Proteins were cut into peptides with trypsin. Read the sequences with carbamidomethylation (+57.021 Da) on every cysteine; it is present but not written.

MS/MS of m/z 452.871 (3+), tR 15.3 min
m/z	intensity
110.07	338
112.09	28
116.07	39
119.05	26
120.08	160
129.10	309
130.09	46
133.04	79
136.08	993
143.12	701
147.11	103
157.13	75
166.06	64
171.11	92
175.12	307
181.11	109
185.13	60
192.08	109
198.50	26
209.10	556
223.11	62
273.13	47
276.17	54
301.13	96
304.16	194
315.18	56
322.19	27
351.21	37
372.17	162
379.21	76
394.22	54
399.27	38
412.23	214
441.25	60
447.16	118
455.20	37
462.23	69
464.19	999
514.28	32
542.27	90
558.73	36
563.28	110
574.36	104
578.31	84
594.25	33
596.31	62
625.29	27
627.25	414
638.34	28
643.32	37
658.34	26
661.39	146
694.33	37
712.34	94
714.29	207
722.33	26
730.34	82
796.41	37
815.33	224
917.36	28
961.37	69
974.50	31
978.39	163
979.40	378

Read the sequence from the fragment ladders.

The precursor, m/z 452.871 with charge state 3+, has neutral mass 1355.591 Da.

y series (read from the C-terminus; start 19.018, water plus a proton):
y1 175.12: +156.10 = R
y2 304.16: +129.04 = E
y3 464.19: +160.03 = C(+57.02)
y4 627.25: +163.06 = Y
y5 714.29: +87.04 = S
y6 815.33: +101.04 = T
y7 978.39: +163.06 = Y
Last y ion to whole peptide (MH+): 378.21 = a gap that this step does not resolve

b series | from N-terminus | start H+ (1.007):
b2 171.11: +170.10 = a gap that fits A + V, or G + L/I (order open)
b4 379.21: +208.10 = a gap that fits A + H (order open)
b5 542.27: +163.06 = Y
b6 643.32: +101.05 = T
b7 730.34: +87.02 = S

Combined: [gap 170.10][gap 208.10]YTSYCER. These steps give only the mass of each gap.

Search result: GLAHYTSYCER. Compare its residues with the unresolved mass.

170.10 = GL (calculated 170.106)
208.10 = AH (calculated 208.096)
Peptide mass: 1355.593 Da (calculated).

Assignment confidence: 0.99
Marked peaks: immonium H = 110.07; immonium R-NH3 = 112.09; immonium C(cam) = 133.04; immonium Y = 136.08; a2+ = 143.12; internal LA-CO = 157.13; b2+ = 171.11; y1+ = 175.12; internal AH-CO = 181.11; internal LA = 185.13; internal AH = 209.10; internal HY-CO = 273.13; internal HY = 301.13; y2+ = 304.16; internal LAH = 322.19; a4+ = 351.21; internal AHY = 372.17; b4+ = 379.21; y3-NH3+ = 447.16; y3+ = 464.19; a5+ = 514.28; b5+ = 542.27; y4+ = 627.25; b6+ = 643.32; b7-H2O+ = 712.34; y5+ = 714.29; b7+ = 730.34; y6+ = 815.33; y7-NH3+ = 961.37; y7+ = 978.39
Looks chimeric with: RPGTPSTSGSGLLK, 3+, precursor 453.25. Ions: y1+ = 147.11; b4+ = 412.23; y6+ = 574.36; b6+ = 596.31; y7+ = 661.39